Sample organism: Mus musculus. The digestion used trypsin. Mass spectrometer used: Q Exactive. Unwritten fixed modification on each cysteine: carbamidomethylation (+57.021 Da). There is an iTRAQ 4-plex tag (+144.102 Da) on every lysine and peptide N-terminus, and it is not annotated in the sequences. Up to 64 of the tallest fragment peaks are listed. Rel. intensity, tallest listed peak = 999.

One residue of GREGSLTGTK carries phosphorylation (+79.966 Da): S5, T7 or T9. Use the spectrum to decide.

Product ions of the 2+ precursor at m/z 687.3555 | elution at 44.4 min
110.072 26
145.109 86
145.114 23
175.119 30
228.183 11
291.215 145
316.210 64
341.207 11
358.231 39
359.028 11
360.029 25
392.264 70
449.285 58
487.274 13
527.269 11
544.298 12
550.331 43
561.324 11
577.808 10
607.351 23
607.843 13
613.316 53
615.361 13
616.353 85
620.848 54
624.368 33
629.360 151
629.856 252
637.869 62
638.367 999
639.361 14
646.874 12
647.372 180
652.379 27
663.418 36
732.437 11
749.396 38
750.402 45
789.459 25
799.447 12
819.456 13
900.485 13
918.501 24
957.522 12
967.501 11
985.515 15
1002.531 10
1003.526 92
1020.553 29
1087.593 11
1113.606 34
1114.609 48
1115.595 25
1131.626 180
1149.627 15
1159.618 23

Putting the modification on S5 matches y4+ at 550.331 and y5+ at 663.418; putting it on T7 does not. With the modification on S5 there is a fit to y2+ at 392.264, y3+ at 449.285 and y4+ at 550.331; with it on T9 there is not. The site of modification is S5; the peptide is GREGS(+79.97)LTGTK.

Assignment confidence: near certain
What each peak is:
145.109 → tag ion
291.215 → y1+
341.207 → b2-NH3+
358.231 → b2+
392.264 → y2+
449.285 → y3+
487.274 → b3+
527.269 → b4-NH3+
544.298 → b4+
550.331 → y4+
613.316 → b5-H3PO4+
638.367 → parent-H3PO4++
663.418 → y5+
732.437 → y6-H3PO4+
789.459 → y7-H3PO4+
918.501 → y8-H3PO4+
985.515 → b9-H3PO4+